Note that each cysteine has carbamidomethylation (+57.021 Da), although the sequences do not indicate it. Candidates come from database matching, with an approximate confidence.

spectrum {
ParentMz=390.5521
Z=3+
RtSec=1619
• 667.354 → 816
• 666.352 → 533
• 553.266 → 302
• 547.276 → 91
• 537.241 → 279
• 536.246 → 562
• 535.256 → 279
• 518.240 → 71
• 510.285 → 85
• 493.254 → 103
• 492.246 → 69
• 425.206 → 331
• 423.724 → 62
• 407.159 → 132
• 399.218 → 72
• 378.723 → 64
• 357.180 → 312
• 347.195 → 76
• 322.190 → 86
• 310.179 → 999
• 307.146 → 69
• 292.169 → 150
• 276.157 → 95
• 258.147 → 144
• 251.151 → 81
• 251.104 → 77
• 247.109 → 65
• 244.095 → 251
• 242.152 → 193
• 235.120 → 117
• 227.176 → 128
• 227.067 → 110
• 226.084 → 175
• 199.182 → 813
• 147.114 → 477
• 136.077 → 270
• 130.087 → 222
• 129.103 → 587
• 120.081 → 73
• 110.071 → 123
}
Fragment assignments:
110.07,Imm-H
120.08,Imm-F
129.10,y1-H2O
130.09,y1-NH3
147.11,y1
258.15,y2-H2O
276.16,y2
347.20,y3
399.22,y7++
493.25,b4-NH3
510.29,b4
547.28,y5
Best match: KFPHLAEAQ(+0.98)K (probable, 90%)
Modified residues: deamidation on Q9
Molecular formula: C54H84N14O15
Mass error: +8.9 ppm
Intensity explained: 23%
Protein: Large ribosomal subunit protein uL29m (MRPL47, Q9HD33)
Taxon: Homo sapiens
Order not fixed by the main ion series: K1-P3, A6-E7

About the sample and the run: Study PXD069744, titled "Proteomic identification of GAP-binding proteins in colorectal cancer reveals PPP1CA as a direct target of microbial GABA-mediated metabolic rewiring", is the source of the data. This one is from Homo sapiens. The sample: strain: RKO; material: cell lysate; health: colorectal cancer; treatment: glyceraldehyde 3-phosphate. The digestion used trypsin. The fragmentation method was HCD, and the measurements were made on Orbitrap Fusion Lumos.